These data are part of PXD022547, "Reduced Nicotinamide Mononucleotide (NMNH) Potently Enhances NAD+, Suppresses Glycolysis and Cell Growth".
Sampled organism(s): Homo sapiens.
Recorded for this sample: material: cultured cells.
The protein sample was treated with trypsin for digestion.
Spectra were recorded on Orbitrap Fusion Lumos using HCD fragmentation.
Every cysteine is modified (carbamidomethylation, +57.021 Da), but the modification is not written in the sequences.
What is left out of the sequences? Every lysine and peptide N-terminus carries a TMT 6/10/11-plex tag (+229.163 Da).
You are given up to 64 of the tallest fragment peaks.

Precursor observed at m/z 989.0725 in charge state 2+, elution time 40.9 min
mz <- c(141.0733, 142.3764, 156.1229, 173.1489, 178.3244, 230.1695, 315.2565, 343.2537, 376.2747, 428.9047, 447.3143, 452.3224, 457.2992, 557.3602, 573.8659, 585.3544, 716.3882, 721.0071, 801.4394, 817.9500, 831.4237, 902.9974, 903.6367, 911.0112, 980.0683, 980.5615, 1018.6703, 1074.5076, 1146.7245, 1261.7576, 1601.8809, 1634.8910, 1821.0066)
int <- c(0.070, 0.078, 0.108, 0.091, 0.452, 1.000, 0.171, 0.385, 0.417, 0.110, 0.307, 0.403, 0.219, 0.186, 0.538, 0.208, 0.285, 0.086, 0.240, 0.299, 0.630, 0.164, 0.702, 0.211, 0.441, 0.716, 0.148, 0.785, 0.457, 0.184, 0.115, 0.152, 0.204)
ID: LNQMDQDKVAK 99%
Mods: only the fixed ones
Precursor mass error: -1.5 ppm
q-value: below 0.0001
Order not shown by the fragments: K8-V9
Identified fragments:
m/z 230.1695: tag ion
m/z 315.2565: a1+
m/z 343.2537: b1+
m/z 376.2747: y1+
m/z 447.3143: y2+
m/z 457.2992: b2+
m/z 557.3602: a3+
m/z 573.8659: y6++
m/z 585.3544: b3+
m/z 716.3882: b4+
m/z 801.4394: b10++
m/z 817.9500: y10++
m/z 831.4237: b5+
m/z 903.6367: y4+
m/z 980.0683: parent-H2O++
m/z 980.5615: parent-NH3++
m/z 1018.6703: y5+
m/z 1074.5076: b7+
m/z 1146.7245: y6+
m/z 1261.7576: y7+
m/z 1601.8809: b10+
m/z 1634.8910: y10+